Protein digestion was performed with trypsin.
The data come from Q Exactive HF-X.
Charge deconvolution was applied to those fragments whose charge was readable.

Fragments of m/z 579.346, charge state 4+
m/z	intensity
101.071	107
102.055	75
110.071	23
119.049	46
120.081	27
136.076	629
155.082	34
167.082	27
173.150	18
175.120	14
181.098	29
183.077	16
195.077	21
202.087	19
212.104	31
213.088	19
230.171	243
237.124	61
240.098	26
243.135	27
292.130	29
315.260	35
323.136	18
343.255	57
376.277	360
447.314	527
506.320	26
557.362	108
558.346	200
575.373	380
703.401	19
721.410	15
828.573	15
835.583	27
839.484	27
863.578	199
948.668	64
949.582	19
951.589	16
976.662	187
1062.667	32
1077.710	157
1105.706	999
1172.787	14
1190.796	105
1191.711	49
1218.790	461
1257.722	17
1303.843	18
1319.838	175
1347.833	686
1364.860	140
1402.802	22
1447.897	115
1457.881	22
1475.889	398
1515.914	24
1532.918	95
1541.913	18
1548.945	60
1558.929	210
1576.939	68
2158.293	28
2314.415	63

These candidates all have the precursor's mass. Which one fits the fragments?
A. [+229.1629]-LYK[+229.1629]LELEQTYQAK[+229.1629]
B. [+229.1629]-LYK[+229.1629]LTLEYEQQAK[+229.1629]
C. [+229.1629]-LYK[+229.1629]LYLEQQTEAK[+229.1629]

A fits best. How many b and y ions does each candidate match? 13 for A, 10 for B and 6 for C.

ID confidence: 0.99
Labelled peaks:
ion	m/z
y1	376.277
y2	447.314
y3	575.373
y5	839.484
b1	343.255
b2	506.320
b3	863.578
b4	976.662
b5	1105.706
b6	1218.790
b7	1347.833
b8	1475.889
b9	1576.939
y3-H2O	557.362
y3-NH3	558.346
y4-NH3	721.410
b8-H2O	1457.881
b9-H2O	1558.929
a1	315.260
a3	835.583
a4	948.668
a5	1077.710
a6	1190.796
a7	1319.838
a8	1447.897
a9	1548.945
LE internal	243.135
YQ internal	292.130
immonium Q	101.071
immonium E	102.055
immonium Y	136.076
tag ion	230.171